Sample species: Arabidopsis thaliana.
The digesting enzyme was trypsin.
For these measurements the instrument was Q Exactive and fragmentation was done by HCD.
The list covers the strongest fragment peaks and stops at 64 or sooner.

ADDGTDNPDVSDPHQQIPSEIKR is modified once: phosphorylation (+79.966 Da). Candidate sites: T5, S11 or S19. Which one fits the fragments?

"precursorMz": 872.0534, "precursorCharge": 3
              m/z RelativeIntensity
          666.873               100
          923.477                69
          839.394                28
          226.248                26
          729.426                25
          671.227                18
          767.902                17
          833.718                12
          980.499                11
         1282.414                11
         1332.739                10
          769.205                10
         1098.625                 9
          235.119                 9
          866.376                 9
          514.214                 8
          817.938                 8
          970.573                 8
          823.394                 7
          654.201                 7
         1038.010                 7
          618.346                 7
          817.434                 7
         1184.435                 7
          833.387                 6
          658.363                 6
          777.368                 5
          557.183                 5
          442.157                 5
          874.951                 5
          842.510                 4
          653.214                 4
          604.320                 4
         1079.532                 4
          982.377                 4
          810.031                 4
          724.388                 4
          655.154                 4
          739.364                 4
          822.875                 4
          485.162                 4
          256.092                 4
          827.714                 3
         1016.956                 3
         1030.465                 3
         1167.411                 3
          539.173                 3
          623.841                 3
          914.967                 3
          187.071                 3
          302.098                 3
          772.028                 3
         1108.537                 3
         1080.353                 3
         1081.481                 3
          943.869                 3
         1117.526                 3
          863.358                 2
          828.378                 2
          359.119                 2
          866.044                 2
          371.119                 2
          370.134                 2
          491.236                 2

Placement on T5 fits y(13)^2 at 767.902, y(16)^2 at 923.477 and y(17)^2 at 980.499; placement on S11 does not. A modification at T5 accounts for y(11)^2 at 666.873, y(6) at 729.426 and y(16)^2 at 923.477, whereas one at S19 does not. The site turns out to be T5: ADDGT[Phospho]DNPDVSDPHQQIPSEIKR.

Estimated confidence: 0.99
Fragment matches: b(2) at 187.071, internal PH at 235.119, b(3) at 302.098, b(4) at 359.119, b(5)-H3PO4 at 442.157, internal PHQQ at 491.236, internal PDVSD at 514.214, b(6)-H3PO4 at 557.183, internal PHQQI at 604.320, y(10)^2 at 618.346, y(11)-NH3^2 at 658.363, y(11)^2 at 666.873, b(7)-H3PO4 at 671.227, y(12)^2 at 724.388, y(6) at 729.426, y(13)^2 at 767.902, b(7) at 769.205, y(21)^3 at 810.031, y(14)^2 at 817.434, y(14)^2+i at 817.938, precursor-H3PO4^3 at 839.394, y(7) at 842.510, precursor-H2O^3 at 866.044, precursor-NH3^3 at 866.376, y(15)^2 at 874.951, y(16)-NH3^2 at 914.967, y(16)^2 at 923.477, y(8) at 970.573, y(17)^2 at 980.499, b(10)-H3PO4 at 982.377, y(18)^2 at 1038.010, y(19)-H3PO4^2 at 1079.532, b(10) at 1080.353, y(9) at 1098.625, b(12)-H3PO4 at 1184.435, b(12) at 1282.414, y(11) at 1332.739